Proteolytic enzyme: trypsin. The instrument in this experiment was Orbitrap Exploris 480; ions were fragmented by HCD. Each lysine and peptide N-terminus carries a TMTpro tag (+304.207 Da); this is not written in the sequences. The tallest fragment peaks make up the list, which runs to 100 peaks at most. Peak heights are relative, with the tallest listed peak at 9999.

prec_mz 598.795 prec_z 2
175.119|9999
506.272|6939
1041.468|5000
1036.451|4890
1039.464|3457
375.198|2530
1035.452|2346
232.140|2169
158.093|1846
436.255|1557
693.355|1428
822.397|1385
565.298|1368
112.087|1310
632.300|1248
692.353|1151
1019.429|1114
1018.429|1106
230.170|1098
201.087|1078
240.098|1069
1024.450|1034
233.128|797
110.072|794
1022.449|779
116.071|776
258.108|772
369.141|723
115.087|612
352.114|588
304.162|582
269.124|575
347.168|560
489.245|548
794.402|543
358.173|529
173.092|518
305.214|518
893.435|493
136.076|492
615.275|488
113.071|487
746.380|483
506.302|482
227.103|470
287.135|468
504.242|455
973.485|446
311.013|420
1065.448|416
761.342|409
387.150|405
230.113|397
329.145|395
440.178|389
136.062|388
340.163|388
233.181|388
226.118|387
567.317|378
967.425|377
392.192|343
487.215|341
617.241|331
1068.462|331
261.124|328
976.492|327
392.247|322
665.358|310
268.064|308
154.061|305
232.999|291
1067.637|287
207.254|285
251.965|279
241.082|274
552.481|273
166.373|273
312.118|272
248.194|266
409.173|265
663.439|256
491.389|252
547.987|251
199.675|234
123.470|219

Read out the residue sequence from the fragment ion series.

Converting the precursor at m/z 598.795 (2+) to neutral mass gives 1195.575 Da.

y ladder as read from the C-terminus, with water plus a proton (19.018) as the base:
y1 175.119: +156.101 = R
y2 304.162: +129.043 = E
y3 375.198: +71.036 = A
y4 504.242: +129.044 = E
y5 632.300: +128.058 = Q
y6 761.342: +129.042 = E
Spacing between the final y ion and MH+: 435.24 = M with the terminal +304.21

b series, read from the N-terminus, starting from a proton (1.007):
b1 436.255: +435.248 = M with the terminal +304.21
b2 565.298: +129.043 = E
b3 693.355: +128.057 = Q
b4 822.397: +129.042 = E
b5 893.435: +71.038 = A
From the end of the b ladder to the whole peptide (MH+, less water): 285.14 = a gap consistent with E + R, or V + W

Sequence matched: MEQEAER (theoretical mass 1195.583 Da).

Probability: 99%
Fragment assignments: 112.09 -> imm R-17 | 158.09 -> y1-17 | 175.12 -> y1 | 287.14 -> y2-17 | 304.16 -> y2 | 305.21 -> whole tag | 329.15 -> int QEA | 358.17 -> y3-17 | 369.14 -> int EQE-18 | 375.20 -> y3 | 387.15 -> int EQE | 436.26 -> b1 | 487.22 -> y4-17 | 504.24 -> y4 | 565.30 -> b2 | 615.28 -> y5-17 | 632.30 -> y5 | 665.36 -> a3 | 693.36 -> b3 | 761.34 -> y6 | 794.40 -> a4 | 822.40 -> b4 | 893.44 -> b5